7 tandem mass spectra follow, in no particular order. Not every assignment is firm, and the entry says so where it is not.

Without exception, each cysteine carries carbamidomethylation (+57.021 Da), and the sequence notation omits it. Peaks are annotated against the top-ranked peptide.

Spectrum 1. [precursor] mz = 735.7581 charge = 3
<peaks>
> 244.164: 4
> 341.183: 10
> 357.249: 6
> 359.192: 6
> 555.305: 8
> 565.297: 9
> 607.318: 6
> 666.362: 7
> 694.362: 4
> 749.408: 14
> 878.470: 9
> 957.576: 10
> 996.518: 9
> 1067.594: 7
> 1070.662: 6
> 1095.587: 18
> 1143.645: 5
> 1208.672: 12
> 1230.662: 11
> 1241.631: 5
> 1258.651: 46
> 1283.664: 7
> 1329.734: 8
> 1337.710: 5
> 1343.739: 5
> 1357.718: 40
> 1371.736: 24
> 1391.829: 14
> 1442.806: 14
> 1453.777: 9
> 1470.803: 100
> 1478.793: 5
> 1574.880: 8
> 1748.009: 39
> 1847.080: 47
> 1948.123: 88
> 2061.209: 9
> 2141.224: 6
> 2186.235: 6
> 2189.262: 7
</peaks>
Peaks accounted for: 244.164 = y2, 357.249 = y3, 957.576 = y8, 1070.662 = y9, 1391.829 = y12, 1748.009 = y15, 1847.080 = y16, 1948.123 = y17, 2061.209 = y18, 359.192 = b4, 341.183 = b4-18
Peptide: SGLTVDQLHAILSTWLILPK (probable)
Mods: none; Precursor mass error: -2.0 ppm; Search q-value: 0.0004; Source protein: Telomerase protein component 1 (Tep1, P97499); Species: Mus musculus

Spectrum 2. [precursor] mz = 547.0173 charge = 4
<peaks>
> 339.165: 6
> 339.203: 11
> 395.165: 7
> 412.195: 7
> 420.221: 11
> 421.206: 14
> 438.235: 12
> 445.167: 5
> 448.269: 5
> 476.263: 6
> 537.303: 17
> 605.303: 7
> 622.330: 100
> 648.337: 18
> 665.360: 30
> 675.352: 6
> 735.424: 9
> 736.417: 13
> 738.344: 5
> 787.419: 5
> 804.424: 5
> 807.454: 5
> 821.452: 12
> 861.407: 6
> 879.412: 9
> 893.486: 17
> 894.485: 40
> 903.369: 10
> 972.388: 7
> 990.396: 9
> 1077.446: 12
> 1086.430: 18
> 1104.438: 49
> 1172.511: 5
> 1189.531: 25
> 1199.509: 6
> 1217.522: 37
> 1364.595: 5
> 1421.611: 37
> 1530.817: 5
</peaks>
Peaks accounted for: 438.235 = y3, 537.303 = y4, 665.360 = y5, 821.452 = y7, 445.167 = b3, 903.369 = b7, 990.396 = b8, 1104.438 = b9, 1217.522 = b10, 1364.595 = b11, 1421.611 = b12, 420.221 = y3-18, 421.206 = y3-17, 648.337 = y5-17, 804.424 = y7-17, 972.388 = b8-18, 1086.430 = b9-18, 1199.509 = b10-18, 1189.531 = a10
Peptide: FCHHSPHSNLFGVQVQYK (confident)
Mods: only the fixed ones; Precursor mass error: +3.5 ppm; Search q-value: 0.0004

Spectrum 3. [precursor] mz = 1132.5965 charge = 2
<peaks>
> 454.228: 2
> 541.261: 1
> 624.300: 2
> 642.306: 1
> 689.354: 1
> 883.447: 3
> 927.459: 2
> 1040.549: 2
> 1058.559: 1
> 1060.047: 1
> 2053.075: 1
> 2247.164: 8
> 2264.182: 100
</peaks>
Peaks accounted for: 689.354 = y7, 927.459 = y9, 1040.549 = y10, 2053.075 = y19, 454.228 = b4, 541.261 = b5, 642.306 = b6, 883.447 = b8, 624.300 = b6-18, 2264.182 = p
Peptide: NPELSTQLIDIIHTAASQANK (probable)
Mods: none; Precursor mass error: -1.0 ppm; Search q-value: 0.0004; Source protein: Testis-expressed protein 10 (Tex10, Q3URQ0); Species: Mus musculus

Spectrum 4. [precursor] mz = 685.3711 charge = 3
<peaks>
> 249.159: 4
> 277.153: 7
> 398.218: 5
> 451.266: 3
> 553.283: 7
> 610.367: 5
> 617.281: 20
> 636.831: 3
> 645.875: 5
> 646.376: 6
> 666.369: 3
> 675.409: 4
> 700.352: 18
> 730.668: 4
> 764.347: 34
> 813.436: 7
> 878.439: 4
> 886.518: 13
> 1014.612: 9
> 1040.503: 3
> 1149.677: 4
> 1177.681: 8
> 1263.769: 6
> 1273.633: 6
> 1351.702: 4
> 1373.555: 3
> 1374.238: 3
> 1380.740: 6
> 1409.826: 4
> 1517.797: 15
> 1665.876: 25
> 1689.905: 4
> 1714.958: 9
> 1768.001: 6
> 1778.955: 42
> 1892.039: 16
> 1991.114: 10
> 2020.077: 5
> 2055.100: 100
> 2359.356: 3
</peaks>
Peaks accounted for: 617.281 = y5, 764.347 = y6, 1040.503 = y8, 1380.740 = y11, 1517.797 = y12, 277.153 = b2, 886.518 = b7, 1014.612 = b8, 1177.681 = b9, 645.875 = b10^2, 553.283 = y5-64, 700.352 = y6-64, 813.436 = y7-64, 249.159 = a2, 1149.677 = a9, 398.218 = internal-LFH, 646.376 = b10^2 M+1
Peptide: YLLFHLVKYIFGM(+15.99)THR (confident)
Mods: oxidation on M13; Precursor mass error: -2.8 ppm; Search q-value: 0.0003; Source protein: NADH dehydrogenase [ubiquinone] 1 alpha subcomplex subunit 9, mitochondrial (Ndufa9, Q9DC69); Species: Mus musculus

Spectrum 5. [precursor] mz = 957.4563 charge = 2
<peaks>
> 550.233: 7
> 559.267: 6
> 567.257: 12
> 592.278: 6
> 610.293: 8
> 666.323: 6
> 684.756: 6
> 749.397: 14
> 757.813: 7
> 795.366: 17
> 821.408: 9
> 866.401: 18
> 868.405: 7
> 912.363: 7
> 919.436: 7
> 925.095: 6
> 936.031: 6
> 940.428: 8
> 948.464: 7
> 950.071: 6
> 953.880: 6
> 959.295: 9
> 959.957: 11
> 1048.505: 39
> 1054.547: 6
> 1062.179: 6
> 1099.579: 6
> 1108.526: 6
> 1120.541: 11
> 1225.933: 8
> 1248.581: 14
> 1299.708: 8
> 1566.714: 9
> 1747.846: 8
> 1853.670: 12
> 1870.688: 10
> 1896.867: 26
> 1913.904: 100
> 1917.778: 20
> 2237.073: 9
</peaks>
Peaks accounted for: 749.397 = y7, 1048.505 = y10, 1248.581 = y12, 821.408 = y15^2, 567.257 = b5, 666.323 = b6, 795.366 = b7, 866.401 = b8, 550.233 = b5-17, 1913.904 = p
Peptide: GQSFFVEAPDSPATAAYR (probable)
Mods: none; Precursor mass error: +1.3 ppm; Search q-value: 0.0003; Source protein: Cytosolic Fe-S cluster assembly factor NUBP1 (Nubp1, Q9R060); Species: Mus musculus

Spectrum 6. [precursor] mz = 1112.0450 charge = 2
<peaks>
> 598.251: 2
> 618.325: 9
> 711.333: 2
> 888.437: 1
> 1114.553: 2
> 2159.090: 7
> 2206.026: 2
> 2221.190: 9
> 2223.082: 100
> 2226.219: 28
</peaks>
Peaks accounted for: 618.325 = y5, 598.251 = b5, 711.333 = b6, 2223.082 = p
Peptide: SAYFELVSALCQHVPQVM(+15.99)K (possible)

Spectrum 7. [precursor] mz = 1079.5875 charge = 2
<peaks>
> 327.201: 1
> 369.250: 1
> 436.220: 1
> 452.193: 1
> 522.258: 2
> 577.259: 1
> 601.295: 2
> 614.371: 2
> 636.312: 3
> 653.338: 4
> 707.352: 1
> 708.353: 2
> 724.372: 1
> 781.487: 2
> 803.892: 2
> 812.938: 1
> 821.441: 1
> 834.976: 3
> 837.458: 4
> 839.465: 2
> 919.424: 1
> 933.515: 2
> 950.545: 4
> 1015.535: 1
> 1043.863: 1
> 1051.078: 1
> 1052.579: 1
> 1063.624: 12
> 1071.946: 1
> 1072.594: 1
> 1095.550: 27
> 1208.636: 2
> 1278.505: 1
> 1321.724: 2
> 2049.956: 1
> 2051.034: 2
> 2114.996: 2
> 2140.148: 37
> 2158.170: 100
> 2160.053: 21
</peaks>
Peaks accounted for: 1095.550 = y11, 1208.636 = y12, 1321.724 = y13, 653.338 = b6, 724.372 = b7, 837.458 = b8, 950.545 = b9, 1063.624 = b10, 452.193 = b4-17, 636.312 = b6-17, 707.352 = b7-17, 933.515 = b9-17, 2158.170 = p, 369.250 = internal-LAAL
Peptide: QPWGLAALLLPPGSGHTSLSR (probable)
Mods: none; Precursor mass error: -4.2 ppm; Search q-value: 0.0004; Source protein: Poly(A) RNA polymerase, mitochondrial (Mtpap, Q9D0D3); Species: Mus musculus

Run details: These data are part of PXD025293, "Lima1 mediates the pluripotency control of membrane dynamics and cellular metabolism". Species of origin: Mus musculus. The peptides come from proteins digested with trypsin. The data come from timsTOF Pro. The software merged each recognised isotope cluster into one peak at charge 1.